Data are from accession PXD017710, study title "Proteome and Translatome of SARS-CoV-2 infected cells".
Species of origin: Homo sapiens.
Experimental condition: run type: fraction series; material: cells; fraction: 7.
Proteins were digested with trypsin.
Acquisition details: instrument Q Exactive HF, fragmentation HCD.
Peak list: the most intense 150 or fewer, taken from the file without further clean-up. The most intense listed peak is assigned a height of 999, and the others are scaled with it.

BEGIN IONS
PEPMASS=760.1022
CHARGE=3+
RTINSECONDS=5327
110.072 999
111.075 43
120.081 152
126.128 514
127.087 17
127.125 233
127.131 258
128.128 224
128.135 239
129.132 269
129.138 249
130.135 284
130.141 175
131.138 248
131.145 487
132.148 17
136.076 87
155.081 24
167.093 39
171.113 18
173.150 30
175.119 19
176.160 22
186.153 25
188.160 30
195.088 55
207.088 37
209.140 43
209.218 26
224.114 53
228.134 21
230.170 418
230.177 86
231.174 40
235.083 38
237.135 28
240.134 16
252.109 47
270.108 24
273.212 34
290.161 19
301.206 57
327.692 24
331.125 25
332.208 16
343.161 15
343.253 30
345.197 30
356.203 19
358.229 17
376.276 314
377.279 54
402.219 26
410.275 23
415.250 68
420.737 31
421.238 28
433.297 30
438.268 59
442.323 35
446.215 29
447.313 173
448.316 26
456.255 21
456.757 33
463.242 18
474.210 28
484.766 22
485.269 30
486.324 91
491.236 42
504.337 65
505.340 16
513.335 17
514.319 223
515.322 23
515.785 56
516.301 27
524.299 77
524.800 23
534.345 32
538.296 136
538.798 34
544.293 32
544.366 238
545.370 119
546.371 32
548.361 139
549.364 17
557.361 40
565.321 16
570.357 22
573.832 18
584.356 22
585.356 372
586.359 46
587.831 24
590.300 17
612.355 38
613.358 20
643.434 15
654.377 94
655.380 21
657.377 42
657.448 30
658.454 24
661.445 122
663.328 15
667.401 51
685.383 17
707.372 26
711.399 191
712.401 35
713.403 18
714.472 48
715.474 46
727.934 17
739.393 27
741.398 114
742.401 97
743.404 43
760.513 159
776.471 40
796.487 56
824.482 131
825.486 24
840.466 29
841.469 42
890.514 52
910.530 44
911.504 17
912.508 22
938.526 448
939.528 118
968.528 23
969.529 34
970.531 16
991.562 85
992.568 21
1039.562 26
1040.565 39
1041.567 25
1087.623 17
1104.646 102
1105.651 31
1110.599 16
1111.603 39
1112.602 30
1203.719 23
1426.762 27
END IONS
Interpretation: [TMT6plex]-AGGVAS[Dehydrated]GLNHVLTNDLTAK[TMT6plex], probable, 90%
Chemical formula: C94[13C]8H170N26[15N]2O30 | Theoretical neutral mass: 2277.2847 Da | Error: +0.0 ppm | Share of listed intensity explained: 72% | Cleavages seen: 18 of 18 | Species: Homo sapiens | Neutral mass: 2277.285 Da
Peaks accounted for: 110.072 = imm H, 111.075 = imm H iso1, 126.128 = tag reporter, 127.125 = tag reporter, 127.131 = tag reporter, 128.128 = tag reporter, 128.135 = tag reporter, 129.132 = tag reporter, 129.138 = tag reporter, 130.135 = tag reporter, 130.141 = tag reporter, 131.138 = tag reporter, 131.145 = tag reporter, 132.148 = tag reporter iso1, 171.113 = VA internal, 209.140 = HV-CO internal, 224.114 = NH-CO internal, 228.134 = LN internal, 230.170 = tag ion, 231.174 = tag ion iso1, 237.135 = HV internal, 240.134 = VAS[Dehydrated] internal, 252.109 = NH internal, 273.212 = a1, 301.206 = b1, 331.125 = TND internal, 343.161 = NDL internal, 358.229 = b2, 376.276 = y1, 377.279 = y1 iso1, 415.250 = b3, 447.313 = y2, 448.316 = y2 iso1, 486.324 = a4, 514.319 = b4, 515.322 = b4 iso1, 538.296 = b10²⁺, 538.798 = b10²⁺ iso1, 548.361 = y3, 549.364 = y3 iso1, 557.361 = a5, 585.356 = b5, 586.359 = b5 iso1, 587.831 = b11²⁺, 643.434 = y4-H2O, 654.377 = b6, 655.380 = b6 iso1, 661.445 = y4, 711.399 = b7, 712.401 = b7 iso1, 713.403 = b7 iso2, 776.471 = y5, 796.487 = a8, 824.482 = b8, 825.486 = b8 iso1, 890.514 = y6, 910.530 = a9, 938.526 = b9, 939.528 = b9 iso1, 991.562 = y7, 992.568 = y7 iso1, 1087.623 = y8-NH3, 1104.646 = y8, 1105.651 = y8 iso1, 1203.719 = y9